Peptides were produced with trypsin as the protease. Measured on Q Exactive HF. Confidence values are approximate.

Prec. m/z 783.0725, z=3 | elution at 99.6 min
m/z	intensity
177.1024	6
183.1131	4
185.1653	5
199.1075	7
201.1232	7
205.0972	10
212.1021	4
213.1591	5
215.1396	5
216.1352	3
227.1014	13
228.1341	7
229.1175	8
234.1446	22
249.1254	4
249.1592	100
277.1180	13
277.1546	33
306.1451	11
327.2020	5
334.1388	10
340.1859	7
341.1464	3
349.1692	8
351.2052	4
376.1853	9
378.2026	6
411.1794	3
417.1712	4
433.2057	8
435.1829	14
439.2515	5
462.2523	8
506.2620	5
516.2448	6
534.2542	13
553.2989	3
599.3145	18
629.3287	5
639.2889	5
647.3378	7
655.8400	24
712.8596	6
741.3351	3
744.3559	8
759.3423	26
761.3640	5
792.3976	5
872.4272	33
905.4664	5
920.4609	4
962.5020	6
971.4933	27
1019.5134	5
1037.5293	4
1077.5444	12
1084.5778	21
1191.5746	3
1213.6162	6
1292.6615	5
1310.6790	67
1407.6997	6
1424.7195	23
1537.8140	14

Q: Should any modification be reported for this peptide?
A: Modified: yes (carbamidomethylation on C15).

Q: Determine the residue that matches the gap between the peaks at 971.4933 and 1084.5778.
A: They sit 113.0845 apart, and that matches leucine or isoleucine (L/I) (residue mass 113.0841).

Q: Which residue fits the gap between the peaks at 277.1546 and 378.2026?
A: The peaks are 101.0480 apart, matching threonine (T) with residue mass 101.0477.

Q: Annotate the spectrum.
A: 177.1024 is int. GF-CO, 185.1653 is int. VL-CO, 199.1075 is int. PE-CO, 201.1232 is int. EV-CO, 205.0972 is int. GF, 212.1021 is int. NP, 213.1591 is int. VL, 215.1396 is int. LT, 216.1352 is y(2)-H2O, 227.1014 is int. PE, 228.1341 is int. LN, 229.1175 is int. EV, 234.1446 is y(2), 249.1592 is a(2), 277.1180 is int. FE, 277.1546 is b(2), 306.1451 is int. TGF, 327.2020 is int. VLN, 334.1388 is int. GFE, 340.1859 is int. PEL, 341.1464 is int. NPE, 349.1692 is y(3), 376.1853 is int. FEV, 378.2026 is b(3), 411.1794 is int. IC(+57.02)H, 433.2057 is int. GFEV, 435.1829 is int. TGFE, 439.2515 is int. PELV, 462.2523 is y(4), 599.3145 is y(5), 655.8400 is y(11)++, 712.8596 is y(12)++, 741.3351 is y(6)-H2O, 759.3423 is y(6), 792.3976 is b(7)-H2O, 872.4272 is y(7), 905.4664 is b(8)-H2O, 971.4933 is y(8), 1019.5134 is b(9)-H2O, 1037.5293 is b(9), 1084.5778 is y(9), 1213.6162 is y(10), 1292.6615 is y(11)-H2O, 1310.6790 is y(11), 1407.6997 is y(12)-NH3, 1424.7195 is y(12), 1537.8140 is y(13)

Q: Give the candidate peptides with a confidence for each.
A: YLTGFEVLNPELVIC(+57.02)HLDSK, probability 99%

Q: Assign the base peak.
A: mz=249.1592; ion=a(2); description=the first 2 residues (YL), charge 1+, minus CO

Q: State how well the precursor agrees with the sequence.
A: +1.1 ppm, based on a calculated m/z of 783.0716.

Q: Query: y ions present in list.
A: y2, y3, y4, y5, y6, y7, y8, y9, y10, y11, y12 and y13.